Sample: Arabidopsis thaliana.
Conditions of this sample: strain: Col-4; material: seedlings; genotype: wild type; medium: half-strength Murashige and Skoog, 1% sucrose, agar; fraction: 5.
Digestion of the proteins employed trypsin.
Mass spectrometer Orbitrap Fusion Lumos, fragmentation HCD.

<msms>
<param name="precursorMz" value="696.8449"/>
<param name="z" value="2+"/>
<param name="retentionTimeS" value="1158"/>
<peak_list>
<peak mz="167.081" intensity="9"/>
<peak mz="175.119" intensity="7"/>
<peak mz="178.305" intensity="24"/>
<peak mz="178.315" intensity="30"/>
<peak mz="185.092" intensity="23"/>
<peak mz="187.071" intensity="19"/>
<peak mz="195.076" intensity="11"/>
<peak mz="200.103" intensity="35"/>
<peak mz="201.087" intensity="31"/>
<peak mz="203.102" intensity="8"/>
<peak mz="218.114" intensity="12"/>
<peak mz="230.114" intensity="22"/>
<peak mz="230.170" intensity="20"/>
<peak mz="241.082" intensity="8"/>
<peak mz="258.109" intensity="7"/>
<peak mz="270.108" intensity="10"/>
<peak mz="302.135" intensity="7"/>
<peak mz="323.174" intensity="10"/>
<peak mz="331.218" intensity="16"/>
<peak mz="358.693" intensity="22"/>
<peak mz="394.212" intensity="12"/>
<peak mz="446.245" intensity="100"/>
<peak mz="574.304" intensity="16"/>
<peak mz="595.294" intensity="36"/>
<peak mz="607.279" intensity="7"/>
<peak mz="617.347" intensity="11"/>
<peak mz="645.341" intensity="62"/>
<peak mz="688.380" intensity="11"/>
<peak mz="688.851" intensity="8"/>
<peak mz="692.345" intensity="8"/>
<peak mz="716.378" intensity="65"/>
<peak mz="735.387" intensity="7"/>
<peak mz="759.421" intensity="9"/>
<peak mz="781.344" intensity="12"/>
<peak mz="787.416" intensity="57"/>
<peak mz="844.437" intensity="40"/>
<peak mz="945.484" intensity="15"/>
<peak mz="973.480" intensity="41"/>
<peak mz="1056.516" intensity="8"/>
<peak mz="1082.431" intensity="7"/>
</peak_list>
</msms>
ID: [+229.1629]-TN[+0.9840]GAAAAGETTQA 99%
Chemical formula: C53[13C]4H94N15[15N]O24 | Calculated mass: 1391.6731 Da | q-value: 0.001 | Order taken from the database: G3-A4, Q12-A13
Assignments: 185.09: TT-H2O internal, 187.07: GE internal, 200.10: y2-H2O+, 201.09: y2-NH3+, 203.10: TT internal, 218.11: y2+, 230.11: TQ internal, 230.17: cleaved tag, 258.11: AGE internal, 302.14: y3-NH3+, 331.22: b1+, 446.25: b2+, 574.30: b4+, 617.35: a5+, 645.34: b5+, 688.38: a6+, 716.38: b6+, 759.42: a7+, 787.42: b7+, 844.44: b8+, 945.48: a9+, 973.48: b9+, 1056.52: b10-H2O+